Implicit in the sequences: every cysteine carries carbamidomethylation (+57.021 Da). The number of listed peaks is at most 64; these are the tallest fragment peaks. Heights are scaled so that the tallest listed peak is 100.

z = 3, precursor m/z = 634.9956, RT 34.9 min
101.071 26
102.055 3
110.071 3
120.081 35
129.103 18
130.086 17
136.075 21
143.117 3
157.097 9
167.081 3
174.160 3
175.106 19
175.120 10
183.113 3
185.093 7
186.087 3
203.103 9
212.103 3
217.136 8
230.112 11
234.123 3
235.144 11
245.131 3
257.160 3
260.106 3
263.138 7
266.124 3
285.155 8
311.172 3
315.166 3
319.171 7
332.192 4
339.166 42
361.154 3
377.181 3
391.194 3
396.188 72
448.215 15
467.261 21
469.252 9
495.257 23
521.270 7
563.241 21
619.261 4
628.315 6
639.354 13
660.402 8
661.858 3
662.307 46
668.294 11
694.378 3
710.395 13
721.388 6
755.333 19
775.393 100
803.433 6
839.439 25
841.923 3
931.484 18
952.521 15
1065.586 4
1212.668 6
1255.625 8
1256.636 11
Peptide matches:
1. TTQMTQFLIEAGLHQGK, probability 0.99
Calculated monoisotopic mass: 1901.9669 Da
Intensity explained: 33%
Backbone bonds with an ion: 11 of 16
Source protein: RNA helicase (BN1205_022010, B6KK38)
Peak labels: 332.192 = y3, 469.252 = y4, 639.354 = y6, 710.395 = y7, 839.439 = y8, 952.521 = y9, 1065.586 = y10, 1212.668 = y11, 721.388 = y13^2+, 203.103 = b2, 563.241 = b5, 129.103 = y1-H2O, 130.086 = y1-NH3, 315.166 = y3-NH3, 661.858 = y12-H2O^2+, 185.093 = b2-H2O, 841.923 = b15-NH3^2+, 175.106 = a2, 361.154 = int TQM, 377.181 = int TQF, 101.071 = Q immonium, 102.055 = E immonium, 110.071 = H immonium, 120.081 = F immonium

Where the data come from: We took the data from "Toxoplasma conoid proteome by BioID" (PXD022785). Organism: Toxoplasma gondii RH. Experimental condition: strain: RH Δku80 TATi; material: tachyzoites; treatment: biotin; dose: 150 µM; time: 24 h; medium: ED1 medium in human foreskin fibroblasts; extract: streptavidin pulldown. Proteins were cut into peptides with trypsin. The instrument was Q Exactive.